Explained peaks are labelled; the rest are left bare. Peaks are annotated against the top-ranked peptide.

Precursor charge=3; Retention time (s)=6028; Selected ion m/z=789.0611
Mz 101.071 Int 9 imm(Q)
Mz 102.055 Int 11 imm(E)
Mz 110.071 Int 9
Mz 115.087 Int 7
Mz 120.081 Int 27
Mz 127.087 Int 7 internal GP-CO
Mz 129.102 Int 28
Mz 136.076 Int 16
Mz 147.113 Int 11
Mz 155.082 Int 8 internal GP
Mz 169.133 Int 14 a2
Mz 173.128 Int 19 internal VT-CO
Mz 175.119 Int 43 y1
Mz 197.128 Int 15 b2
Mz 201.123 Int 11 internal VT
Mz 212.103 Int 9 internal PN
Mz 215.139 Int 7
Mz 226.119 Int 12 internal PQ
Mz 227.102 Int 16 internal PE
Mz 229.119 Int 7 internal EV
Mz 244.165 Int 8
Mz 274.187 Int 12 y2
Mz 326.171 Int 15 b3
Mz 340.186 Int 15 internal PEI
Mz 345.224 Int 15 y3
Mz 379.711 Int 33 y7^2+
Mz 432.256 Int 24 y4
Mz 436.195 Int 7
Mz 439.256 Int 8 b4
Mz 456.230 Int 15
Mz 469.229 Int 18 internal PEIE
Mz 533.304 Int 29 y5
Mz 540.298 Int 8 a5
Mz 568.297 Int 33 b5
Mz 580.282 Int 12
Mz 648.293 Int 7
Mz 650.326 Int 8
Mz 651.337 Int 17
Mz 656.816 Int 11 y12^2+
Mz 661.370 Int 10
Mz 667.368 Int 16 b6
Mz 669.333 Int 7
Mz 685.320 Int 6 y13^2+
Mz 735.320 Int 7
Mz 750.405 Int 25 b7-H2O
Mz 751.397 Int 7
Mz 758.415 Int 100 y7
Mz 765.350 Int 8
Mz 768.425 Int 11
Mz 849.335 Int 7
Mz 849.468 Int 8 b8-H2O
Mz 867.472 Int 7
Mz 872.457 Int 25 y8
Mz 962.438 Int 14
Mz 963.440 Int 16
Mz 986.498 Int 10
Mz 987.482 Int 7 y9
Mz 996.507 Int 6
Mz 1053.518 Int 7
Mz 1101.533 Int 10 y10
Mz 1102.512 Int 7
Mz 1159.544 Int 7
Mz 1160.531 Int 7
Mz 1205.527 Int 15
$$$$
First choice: VPEIEVTVEGPNNN(+0.98)NPQTSAVR (0.50); else VPEIEVTVEGPNN(+0.98)NNPQTSAVR (0.40); else VPEIEVTVEGPN(+0.98)NNNPQTSAVR (0.05)
Positional isomers that this scan does not fully resolve.
Protein's organism: Homo sapiens

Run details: The sample analysed here came from Homo sapiens. Recorded for this sample: strain: primary erythroid progenitor (CFU-E) cells; material: whole cell lysate; clinical group: healthy donor; treatment: unstimulated, growth factor deprived; method: label-free LC-MS/MS, Q Exactive. The enzyme used for digestion was trypsin. MS2 fragmentation method: HCD.